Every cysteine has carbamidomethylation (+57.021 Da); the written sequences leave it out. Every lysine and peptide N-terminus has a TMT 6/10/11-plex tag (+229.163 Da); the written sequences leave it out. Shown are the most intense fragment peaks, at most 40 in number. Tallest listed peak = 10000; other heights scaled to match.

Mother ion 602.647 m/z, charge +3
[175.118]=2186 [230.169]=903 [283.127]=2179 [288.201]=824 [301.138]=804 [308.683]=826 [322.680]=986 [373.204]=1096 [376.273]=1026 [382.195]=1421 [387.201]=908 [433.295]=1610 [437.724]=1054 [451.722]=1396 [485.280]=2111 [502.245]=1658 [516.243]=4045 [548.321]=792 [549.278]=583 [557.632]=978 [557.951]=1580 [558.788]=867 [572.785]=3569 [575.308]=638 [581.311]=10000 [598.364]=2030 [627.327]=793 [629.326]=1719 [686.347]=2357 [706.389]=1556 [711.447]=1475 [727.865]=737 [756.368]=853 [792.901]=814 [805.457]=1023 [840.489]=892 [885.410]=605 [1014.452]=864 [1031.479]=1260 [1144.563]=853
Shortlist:
1. REEEEELINM[Oxidation]LR: 99%
Modifications: oxidation on M10 | Calculated monoisotopic mass: 1804.9192 Da | Intensity explained: 67% | Bonds covered: 9 of 11 | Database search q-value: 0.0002 | Organism: Chlamydomonas reinhardtii | Measured neutral mass: 1804.919 Da
Peak labels:
  175.118 y1
  230.169 tag ion
  288.201 y2
  322.680 b3(2+)
  387.201 b4(2+)
  451.722 b5(2+)
  485.280 y4-CH4SO
  516.243 b6(2+)
  549.278 y4
  572.785 b7(2+)
  581.311 precursor-CH4SO(3+)
  598.364 y5-CH4SO
  627.327 b3-NH3
  629.326 b8(2+)
  686.347 b9(2+)
  711.447 y6-CH4SO
  756.368 b4-NH3
  840.489 y7-CH4SO
  885.410 b5-NH3
  1014.452 b6-NH3
  1031.479 b6
  1144.563 b7

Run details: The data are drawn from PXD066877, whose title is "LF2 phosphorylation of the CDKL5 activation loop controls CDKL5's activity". The sample was sourced from Chlamydomonas reinhardtii. Sample details: method: TMT 6-plex, Q Exactive Plus. Digestion enzyme: trypsin. Peptides were fragmented with HCD.